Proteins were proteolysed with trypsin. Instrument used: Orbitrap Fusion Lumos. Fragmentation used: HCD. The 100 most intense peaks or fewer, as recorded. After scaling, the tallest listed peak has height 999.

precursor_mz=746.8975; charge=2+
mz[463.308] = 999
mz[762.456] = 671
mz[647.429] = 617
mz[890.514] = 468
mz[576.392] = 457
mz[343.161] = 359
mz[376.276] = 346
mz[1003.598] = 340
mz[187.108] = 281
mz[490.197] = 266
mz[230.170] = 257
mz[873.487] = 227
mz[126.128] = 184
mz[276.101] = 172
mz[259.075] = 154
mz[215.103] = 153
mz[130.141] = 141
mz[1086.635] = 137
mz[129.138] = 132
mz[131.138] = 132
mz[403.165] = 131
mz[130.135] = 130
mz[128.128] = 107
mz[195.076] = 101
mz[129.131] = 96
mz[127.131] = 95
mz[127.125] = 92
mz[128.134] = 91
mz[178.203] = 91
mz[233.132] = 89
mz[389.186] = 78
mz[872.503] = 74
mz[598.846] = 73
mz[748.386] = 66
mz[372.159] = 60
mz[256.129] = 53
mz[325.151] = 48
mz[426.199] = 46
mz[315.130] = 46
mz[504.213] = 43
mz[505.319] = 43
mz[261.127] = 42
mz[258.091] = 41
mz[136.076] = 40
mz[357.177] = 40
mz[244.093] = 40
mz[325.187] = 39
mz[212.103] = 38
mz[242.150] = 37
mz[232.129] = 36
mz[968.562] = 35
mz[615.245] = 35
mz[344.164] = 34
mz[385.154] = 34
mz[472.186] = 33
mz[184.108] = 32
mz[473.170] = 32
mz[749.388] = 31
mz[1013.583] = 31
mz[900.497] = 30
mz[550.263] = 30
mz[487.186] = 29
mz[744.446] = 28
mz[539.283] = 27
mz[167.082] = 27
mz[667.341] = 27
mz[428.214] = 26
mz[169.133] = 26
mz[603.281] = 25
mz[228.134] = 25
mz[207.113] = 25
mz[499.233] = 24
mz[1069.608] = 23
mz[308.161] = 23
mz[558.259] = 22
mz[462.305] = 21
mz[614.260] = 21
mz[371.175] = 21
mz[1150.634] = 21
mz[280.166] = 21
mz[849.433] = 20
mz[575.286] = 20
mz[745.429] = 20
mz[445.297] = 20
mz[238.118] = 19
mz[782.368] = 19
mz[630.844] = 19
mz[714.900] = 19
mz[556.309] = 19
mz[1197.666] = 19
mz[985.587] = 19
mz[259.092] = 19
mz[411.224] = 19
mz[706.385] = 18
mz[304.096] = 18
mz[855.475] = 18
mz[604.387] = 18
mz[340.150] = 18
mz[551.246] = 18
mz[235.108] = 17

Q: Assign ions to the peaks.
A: 126.128 (tag reporter) | 127.125 (tag reporter) | 127.131 (tag reporter) | 128.128 (tag reporter) | 128.134 (tag reporter) | 129.131 (tag reporter) | 129.138 (tag reporter) | 130.135 (tag reporter) | 130.141 (tag reporter) | 131.138 (tag reporter) | 187.108 (a2) | 215.103 (b2) | 228.134 (int. VQ) | 230.170 (tag ion) | 233.132 (int. M[+15.9949]L-CO) | 242.150 (int. LQ) | 244.093 (int. QD) | 261.127 (int. M[+15.9949]L) | 276.101 (int. QM[+15.9949]) | 315.130 (int. QDA) | 325.151 (b3-H2O) | 343.161 (b3) | 344.164 (b3 isotope) | 357.177 (int. LQD) | 376.276 (y1) | 389.186 (int. QM[+15.9949]L) | 426.199 (b4-CH4SO) | 428.214 (int. LQDA) | 445.297 (y2-H2O) | 463.308 (y2) | 472.186 (b4-H2O) | 473.170 (b4-NH3) | 490.197 (b4) | 504.213 (int. M[+15.9949]LQD) | 539.283 (b5-CH4SO) | 575.286 (a5) | 576.392 (y3) | 603.281 (b5) | 630.844 (y9-H2O++) | 647.429 (y4) | 667.341 (b6-CH4SO) | 714.900 (precursor-CH4SO++) | 744.446 (y5-H2O) | 762.456 (y5) | 782.368 (b7-CH4SO) | 872.503 (y6-H2O) | 873.487 (y6-NH3) | 890.514 (y6) | 985.587 (y7-H2O) | 1003.598 (y7) | 1086.635 (y8-CH4SO) | 1150.634 (y8)

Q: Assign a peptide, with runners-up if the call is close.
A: DVQM[+15.9949]LQDAISK[+229.1629]
Match confidence: secure

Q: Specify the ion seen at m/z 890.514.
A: Peak m/z 890.514 -> y6: the last 6 residues (QDAISK), charge 1+.

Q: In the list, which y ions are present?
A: y1, y2, y3, y4, y5, y6, y7 and y8.